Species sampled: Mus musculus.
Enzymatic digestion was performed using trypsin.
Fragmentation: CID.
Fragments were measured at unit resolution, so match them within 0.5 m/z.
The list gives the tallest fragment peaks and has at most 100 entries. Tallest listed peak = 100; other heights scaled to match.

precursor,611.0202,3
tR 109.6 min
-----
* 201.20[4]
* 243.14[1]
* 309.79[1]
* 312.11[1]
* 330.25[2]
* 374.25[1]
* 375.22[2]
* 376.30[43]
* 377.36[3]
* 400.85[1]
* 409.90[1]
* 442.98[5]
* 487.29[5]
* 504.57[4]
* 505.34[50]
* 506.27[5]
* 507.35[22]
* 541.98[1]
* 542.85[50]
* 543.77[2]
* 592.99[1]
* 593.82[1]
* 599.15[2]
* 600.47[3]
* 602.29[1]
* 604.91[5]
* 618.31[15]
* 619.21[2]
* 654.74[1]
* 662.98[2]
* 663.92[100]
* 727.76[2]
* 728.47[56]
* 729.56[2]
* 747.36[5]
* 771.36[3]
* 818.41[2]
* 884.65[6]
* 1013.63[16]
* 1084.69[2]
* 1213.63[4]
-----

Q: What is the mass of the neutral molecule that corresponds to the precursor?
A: That works out to 1830.039 Da: (m/z − 1.00728) × 3.

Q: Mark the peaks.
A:
| m/z | ion |
|---|---|
| 663.92 | b10^2 |
| 728.47 | b11^2 |
| 542.85 | b8^2 |
| 505.34 | y2 |
| 376.30 | y1 |
| 507.35 | b7^2 |
| 1013.63 | b7 |
| 618.31 | y3 |
| 884.65 | b6 |
| 442.98 | b6^2 |
| 487.29 | y2-H2O |
| 747.36 | y4 |
| 506.27 | y2 M+1 |
| 1213.63 | b9 |
| 771.36 | b5 |
| 377.36 | y1 M+1 |
| 600.47 | y3-H2O |
| 619.21 | y3 M+1 |
| 1084.69 | b8 |

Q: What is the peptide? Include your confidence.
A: [TMT6plex]-ILDAELEAELEK[TMT6plex] (99%)